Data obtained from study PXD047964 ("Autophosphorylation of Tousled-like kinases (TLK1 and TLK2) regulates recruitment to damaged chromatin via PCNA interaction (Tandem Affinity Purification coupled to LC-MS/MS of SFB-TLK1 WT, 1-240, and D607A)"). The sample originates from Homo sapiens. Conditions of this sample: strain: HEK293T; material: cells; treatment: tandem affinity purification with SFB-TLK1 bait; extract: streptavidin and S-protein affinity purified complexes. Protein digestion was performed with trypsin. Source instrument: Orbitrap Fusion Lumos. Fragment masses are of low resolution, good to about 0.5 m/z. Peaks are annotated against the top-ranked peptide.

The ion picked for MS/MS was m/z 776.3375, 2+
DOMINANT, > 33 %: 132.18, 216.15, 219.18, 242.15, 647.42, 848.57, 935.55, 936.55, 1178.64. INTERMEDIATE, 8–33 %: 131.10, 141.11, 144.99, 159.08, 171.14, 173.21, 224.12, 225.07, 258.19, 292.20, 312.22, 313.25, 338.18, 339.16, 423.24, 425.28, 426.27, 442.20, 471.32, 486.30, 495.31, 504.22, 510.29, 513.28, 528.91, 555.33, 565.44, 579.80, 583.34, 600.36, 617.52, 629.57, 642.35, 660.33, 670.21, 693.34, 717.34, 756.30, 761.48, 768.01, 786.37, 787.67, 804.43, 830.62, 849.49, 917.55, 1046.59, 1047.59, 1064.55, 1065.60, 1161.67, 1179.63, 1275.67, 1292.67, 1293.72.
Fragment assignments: y9 at 935.55, y2 at 219.18, y11 at 1178.64, b3-H2O at 242.15, y9 isotope at 936.55, y1 at 132.18, y8 at 848.57, y6 at 647.42, y10 at 1064.55, b6 at 617.52, b2 at 159.08, y12 at 1292.67, y10 isotope at 1065.60, b11++ at 565.44, a2 at 131.10, y11 isotope at 1179.63, b6-NH3 at 600.36, y9-H2O at 917.55, b5-NH3 at 471.32, y10-H2O at 1046.59, y7 at 761.48, y12-NH3 at 1275.67, y5 at 510.29, y4 at 423.24, y8 isotope at 849.49, b2-H2O at 141.11
ID: ASTNNESSNHSFGSL (prob. 0.99)
Modifications: none; Elemental formula: C62H94N20O27; Error: +0.5 ppm; Explained intensity: 53%; Bonds covered: 12 of 14; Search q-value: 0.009; Protein's organism: Homo sapiens; Measured neutral mass: 1550.660 Da; Cleavage: one end was not made by the enzyme; Order not fixed by the main ion series: A1-S2, F12-G13